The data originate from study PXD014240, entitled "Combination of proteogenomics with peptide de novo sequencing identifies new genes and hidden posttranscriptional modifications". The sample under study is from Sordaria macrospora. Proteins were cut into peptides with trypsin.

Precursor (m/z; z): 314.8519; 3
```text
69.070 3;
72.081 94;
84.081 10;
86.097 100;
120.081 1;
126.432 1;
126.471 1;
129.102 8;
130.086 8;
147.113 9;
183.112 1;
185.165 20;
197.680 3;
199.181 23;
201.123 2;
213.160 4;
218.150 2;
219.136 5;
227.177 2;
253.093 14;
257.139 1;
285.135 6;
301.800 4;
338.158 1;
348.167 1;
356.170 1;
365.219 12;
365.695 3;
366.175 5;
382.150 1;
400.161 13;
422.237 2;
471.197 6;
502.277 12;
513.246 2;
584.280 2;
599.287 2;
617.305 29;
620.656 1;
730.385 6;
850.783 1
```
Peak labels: 72.081 = immonium V, 84.081 = immonium K-17, 86.097 = immonium L/I, 120.081 = immonium F, 129.102 = y1-18, 130.086 = y1-17, 147.113 = y1, 183.112 = y3^2, 185.165 = a2, 199.181 = internal-LI-28, 201.123 = y2-17, 213.160 = b2, 218.150 = y2, 227.177 = internal-LI, 253.093 = internal-DH, 257.139 = internal-HF-28, 285.135 = internal-HF, 356.170 = internal-HFA, 365.219 = y3, 365.695 = y6^2, 366.175 = internal-IDH, 400.161 = internal-DHF, 422.237 = y7^2, 471.197 = internal-DHFA, 502.277 = y4, 513.246 = internal-IDHF, 599.287 = y5-18, 617.305 = y5, 730.385 = y6
Top candidate: VLIDHFAK
Match probability: 0.99
Monoisotopic mass: 941.5335 Da
Error: +0.4 ppm
Intensity explained: 94%
Cleavages seen: 7 of 7
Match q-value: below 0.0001
Protein: Ribosome-associated complex subunit SSZ1 (SMACR_01370, A0A8S8ZW18)
Residues: 246-253
Order not fixed by the main ion series: none